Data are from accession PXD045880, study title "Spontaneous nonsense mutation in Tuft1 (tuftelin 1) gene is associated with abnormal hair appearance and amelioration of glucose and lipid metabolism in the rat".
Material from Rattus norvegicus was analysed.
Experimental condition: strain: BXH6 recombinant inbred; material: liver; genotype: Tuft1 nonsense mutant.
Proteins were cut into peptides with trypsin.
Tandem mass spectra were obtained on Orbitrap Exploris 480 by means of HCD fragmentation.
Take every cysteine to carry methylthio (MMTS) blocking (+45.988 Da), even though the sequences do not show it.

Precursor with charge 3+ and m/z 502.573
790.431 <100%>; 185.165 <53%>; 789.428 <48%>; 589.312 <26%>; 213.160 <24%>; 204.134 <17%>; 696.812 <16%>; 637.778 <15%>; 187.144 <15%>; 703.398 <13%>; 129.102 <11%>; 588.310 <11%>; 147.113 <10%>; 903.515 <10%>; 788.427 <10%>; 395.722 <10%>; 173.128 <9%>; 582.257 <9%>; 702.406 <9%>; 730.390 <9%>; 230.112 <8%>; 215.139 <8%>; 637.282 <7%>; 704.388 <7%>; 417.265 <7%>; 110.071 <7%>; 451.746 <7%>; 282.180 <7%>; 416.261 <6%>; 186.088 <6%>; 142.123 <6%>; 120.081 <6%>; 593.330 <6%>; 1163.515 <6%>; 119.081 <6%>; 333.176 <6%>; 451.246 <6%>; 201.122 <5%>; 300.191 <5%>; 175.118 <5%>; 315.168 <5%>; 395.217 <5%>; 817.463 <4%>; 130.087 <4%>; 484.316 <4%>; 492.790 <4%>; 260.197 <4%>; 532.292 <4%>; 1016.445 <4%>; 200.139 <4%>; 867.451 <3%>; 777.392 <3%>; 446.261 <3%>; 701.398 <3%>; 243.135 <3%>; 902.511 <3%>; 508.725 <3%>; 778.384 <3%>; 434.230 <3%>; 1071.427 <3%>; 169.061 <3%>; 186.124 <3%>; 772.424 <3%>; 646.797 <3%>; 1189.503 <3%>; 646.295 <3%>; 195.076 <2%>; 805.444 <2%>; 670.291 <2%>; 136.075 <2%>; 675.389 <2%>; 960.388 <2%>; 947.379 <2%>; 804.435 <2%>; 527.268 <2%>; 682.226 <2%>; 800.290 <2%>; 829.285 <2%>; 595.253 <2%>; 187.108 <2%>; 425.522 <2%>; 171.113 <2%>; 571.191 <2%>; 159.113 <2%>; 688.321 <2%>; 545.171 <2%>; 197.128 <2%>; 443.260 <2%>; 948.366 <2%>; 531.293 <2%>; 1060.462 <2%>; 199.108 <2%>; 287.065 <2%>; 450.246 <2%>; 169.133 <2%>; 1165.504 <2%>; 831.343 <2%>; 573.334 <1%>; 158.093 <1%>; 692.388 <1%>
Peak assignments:
  110.071 immonium H
  120.081 immonium F
  129.102 y1-H2O
  130.087 y1-NH3
  147.113 y1
  186.124 y2-H2O
  187.108 y2-NH3
  187.144 a2
  197.128 b2-H2O
  204.134 y2
  215.139 b2
  315.168 y3-H2O
  333.176 y3
  434.230 y7^2
  446.261 y4
  508.725 y8^2
  571.191 internal-FCHH
  582.257 y9^2
  593.330 y5
  637.282 y10-H2O^2
  637.778 y10-NH3^2
  646.295 y10^2
  646.797 y10^2+i
  696.812 y11^2
  730.390 y6
  867.451 y7
  1016.445 y8
  1060.462 b8
  1163.515 y9
Best hit: ITQFCHHFLEGK
Reliability: near certain, 99%
Formula: C68H100N18O17S2; Monoisotopic mass: 1504.6955 Da; Bonds covered: 11 of 11; Source protein: Protein disulfide-isomerase (P4hb, P04785); Location: 341-352